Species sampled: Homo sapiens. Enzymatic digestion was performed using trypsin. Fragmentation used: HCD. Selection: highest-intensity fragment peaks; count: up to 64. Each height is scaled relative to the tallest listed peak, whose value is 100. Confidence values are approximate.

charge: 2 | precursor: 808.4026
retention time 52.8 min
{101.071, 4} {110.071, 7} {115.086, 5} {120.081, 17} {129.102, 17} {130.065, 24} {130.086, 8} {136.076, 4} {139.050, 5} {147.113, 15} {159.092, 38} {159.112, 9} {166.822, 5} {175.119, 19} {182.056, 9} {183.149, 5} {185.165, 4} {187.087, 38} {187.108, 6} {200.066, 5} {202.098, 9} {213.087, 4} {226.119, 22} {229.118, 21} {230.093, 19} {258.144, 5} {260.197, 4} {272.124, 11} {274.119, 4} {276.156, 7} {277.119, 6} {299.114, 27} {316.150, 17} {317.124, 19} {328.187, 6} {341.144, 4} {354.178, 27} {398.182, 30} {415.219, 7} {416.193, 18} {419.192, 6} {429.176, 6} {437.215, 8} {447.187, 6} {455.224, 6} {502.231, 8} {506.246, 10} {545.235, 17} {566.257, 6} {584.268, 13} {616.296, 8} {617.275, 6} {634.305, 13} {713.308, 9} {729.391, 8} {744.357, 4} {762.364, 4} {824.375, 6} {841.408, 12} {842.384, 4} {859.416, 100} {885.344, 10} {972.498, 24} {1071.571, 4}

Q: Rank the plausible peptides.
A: (+43.01)-WSVEVIPQQTEEK (confidence 99%)

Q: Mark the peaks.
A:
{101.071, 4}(imm(Q)) {110.071, 7}(?) {115.086, 5}(?) {120.081, 17}(?) {129.102, 17}(y1-H2O) {130.065, 24}(?) {130.086, 8}(y1-NH3) {136.076, 4}(?) {139.050, 5}(?) {147.113, 15}(y1) {159.092, 38}(imm(W)) {159.112, 9}(int(SV-CO)) {166.822, 5}(?) {175.119, 19}(?) {182.056, 9}(?) {183.149, 5}(?) {185.165, 4}(?) {187.087, 38}(?) {187.108, 6}(int(SV)) {200.066, 5}(?) {202.098, 9}(a1) {213.087, 4}(?) {226.119, 22}(int(PQ)) {229.118, 21}(int(VE)) {230.093, 19}(b1) {258.144, 5}(y2-H2O) {260.197, 4}(?) {272.124, 11}(?) {274.119, 4}(?) {276.156, 7}(y2) {277.119, 6}(?) {299.114, 27}(b2-H2O) {316.150, 17}(int(SVE)) {317.124, 19}(b2) {328.187, 6}(int(VEV)) {341.144, 4}(?) {354.178, 27}(int(PQQ)) {398.182, 30}(b3-H2O) {415.219, 7}(int(SVEV)) {416.193, 18}(b3) {419.192, 6}(?) {429.176, 6}(?) {437.215, 8}(?) {447.187, 6}(?) {455.224, 6}(int(PQQT)) {502.231, 8}(?) {506.246, 10}(y4) {545.235, 17}(b4) {566.257, 6}(?) {584.268, 13}(int(PQQTE)) {616.296, 8}(y5-H2O) {617.275, 6}(y5-NH3) {634.305, 13}(y5) {713.308, 9}(int(PQQTEE)) {729.391, 8}(?) {744.357, 4}(y6-H2O) {762.364, 4}(y6) {824.375, 6}(?) {841.408, 12}(y7-H2O) {842.384, 4}(y7-NH3) {859.416, 100}(y7) {885.344, 10}(?) {972.498, 24}(y8) {1071.571, 4}(y9)

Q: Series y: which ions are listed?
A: y1, y2, y4, y5, y6, y7, y8 and y9.